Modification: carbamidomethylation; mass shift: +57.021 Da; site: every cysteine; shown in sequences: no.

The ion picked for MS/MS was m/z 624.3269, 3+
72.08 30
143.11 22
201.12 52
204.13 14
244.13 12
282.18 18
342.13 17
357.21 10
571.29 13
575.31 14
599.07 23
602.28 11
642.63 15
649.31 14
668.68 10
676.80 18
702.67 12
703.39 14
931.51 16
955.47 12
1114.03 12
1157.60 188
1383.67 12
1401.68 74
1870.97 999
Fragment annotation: y5 at 575.31, y6 at 703.39, y8 at 931.51, y10 at 1157.60, y12 at 1401.68, b2 at 201.12, b4 at 357.21, y12-H2O at 1383.67, b3-H2O at 282.18, prec at 1870.97
Potential peptides: {"LSVGIEDPEDLKEELGK": 0.90}
Modified residues: none
Backbone bonds with an ion: 7 of 16
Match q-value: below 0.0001
Neutral mass: 1869.959 Da
Order not shown by the fragments: L1-S2, V3-G4, E6-D7, P8-E9, D10-L11, E13-K17

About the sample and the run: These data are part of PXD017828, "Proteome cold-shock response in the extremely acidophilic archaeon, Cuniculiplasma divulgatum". The sample analysed here came from Cuniculiplasma divulgatum. The digestion used trypsin.